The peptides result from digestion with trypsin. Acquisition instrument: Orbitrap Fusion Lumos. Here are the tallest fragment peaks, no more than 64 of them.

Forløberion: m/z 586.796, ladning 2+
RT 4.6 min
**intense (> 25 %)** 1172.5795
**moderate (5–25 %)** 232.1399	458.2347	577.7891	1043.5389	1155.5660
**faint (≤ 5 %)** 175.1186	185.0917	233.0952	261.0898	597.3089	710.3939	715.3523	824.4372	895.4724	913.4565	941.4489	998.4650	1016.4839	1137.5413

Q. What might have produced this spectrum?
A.
* EMANLRPEGR (99%)

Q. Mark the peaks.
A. 175.12 is y1+, 232.14 is y2+, 233.10 is a2+, 261.09 is b2+, 458.23 is y4+, 577.79 is precursor-H2O++, 597.31 is y5-NH3+, 710.39 is y6-NH3+, 715.35 is b6+, 824.44 is y7-NH3+, 895.47 is y8-NH3+, 913.46 is a8+, 941.45 is b8+, 998.47 is b9+, 1043.54 is y9+, 1172.58 is precursor+

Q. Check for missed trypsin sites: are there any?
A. There are none.

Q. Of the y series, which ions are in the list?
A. y1, y2, y4 and y9.

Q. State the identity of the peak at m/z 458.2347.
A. m/z 458.2347 is due to y4+, that is, the last 4 residues (PEGR), charge 1+.